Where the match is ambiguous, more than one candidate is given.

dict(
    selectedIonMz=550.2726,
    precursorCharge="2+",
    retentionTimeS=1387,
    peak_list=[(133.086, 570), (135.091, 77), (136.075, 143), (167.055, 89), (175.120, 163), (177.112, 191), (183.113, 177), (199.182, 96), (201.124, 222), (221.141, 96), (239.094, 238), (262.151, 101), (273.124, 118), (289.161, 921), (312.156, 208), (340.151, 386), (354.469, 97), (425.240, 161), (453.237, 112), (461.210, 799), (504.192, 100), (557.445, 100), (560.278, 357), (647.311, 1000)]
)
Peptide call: [Gln->pyro-Glu]-QDLLSVGDNR, 99%
Elemental formula: C45H74N14O18
Calculated monoisotopic mass: 1098.5306 Da
Bond coverage: 6 of 9
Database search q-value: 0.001
Species: Xenopus laevis
Measured neutral mass: 1098.531 Da
Annotated peaks:
- 175.120: y(1)
- 183.113: int(LS-18)
- 201.124: int(LS)
- 289.161: y(2)
- 312.156: a(3)
- 340.151: b(3)
- 425.240: a(4)
- 453.237: b(4)
- 461.210: y(4)
- 560.278: y(5)
- 647.311: y(6)

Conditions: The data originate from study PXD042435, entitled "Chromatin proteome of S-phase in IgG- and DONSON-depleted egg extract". Source organism: Xenopus laevis. Sample conditions: material: egg extract replicating chromatin; fraction: band 06. The proteins were cleaved with trypsin. Mass spectrometer used: Orbitrap Fusion Lumos.